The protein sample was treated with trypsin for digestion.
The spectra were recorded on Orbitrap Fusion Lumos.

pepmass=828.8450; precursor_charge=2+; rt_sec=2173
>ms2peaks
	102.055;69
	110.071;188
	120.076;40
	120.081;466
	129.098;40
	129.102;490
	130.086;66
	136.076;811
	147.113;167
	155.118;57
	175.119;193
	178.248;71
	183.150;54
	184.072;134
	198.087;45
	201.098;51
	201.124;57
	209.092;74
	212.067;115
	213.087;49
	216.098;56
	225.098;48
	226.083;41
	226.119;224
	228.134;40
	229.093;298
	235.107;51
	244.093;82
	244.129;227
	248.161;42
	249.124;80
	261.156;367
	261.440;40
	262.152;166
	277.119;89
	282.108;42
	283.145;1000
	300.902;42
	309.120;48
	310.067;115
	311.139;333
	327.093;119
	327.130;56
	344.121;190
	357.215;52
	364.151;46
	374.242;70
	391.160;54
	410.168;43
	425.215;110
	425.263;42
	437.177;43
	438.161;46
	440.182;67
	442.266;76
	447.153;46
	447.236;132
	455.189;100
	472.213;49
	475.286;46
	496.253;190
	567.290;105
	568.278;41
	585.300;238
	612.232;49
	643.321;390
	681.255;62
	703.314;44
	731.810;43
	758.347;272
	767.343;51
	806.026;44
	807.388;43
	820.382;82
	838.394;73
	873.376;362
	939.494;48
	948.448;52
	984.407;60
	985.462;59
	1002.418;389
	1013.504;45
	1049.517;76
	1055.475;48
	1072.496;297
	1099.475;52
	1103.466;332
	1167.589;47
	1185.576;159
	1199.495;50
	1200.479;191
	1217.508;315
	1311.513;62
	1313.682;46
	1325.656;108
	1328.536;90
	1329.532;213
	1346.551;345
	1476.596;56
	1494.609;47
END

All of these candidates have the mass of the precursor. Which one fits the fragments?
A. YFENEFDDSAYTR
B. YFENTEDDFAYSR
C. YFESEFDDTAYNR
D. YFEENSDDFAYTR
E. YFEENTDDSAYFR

(B)

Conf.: 99%
Annotated peaks: 175.12 y1, 262.15 y2, 425.22 y3, 496.25 y4, 643.32 y5, 758.35 y6, 873.38 y7, 1002.42 y8, 1103.47 y9, 1217.51 y10, 1346.55 y11, 311.14 b2, 440.18 b3, 984.41 y8-18, 1199.50 y10-18, 1200.48 y10-17, 1328.54 y11-18, 1329.53 y11-17, 1476.60 y12-17, 283.15 a2, 198.09 int NT-18, 216.10 int NT, 226.08 int EN-18, 235.11 int AY, 244.09 int EN, 249.12 int FE-28, 277.12 int FE, 391.16 int FEN, 102.06 Imm-E, 120.08 Imm-F, 136.08 Imm-Y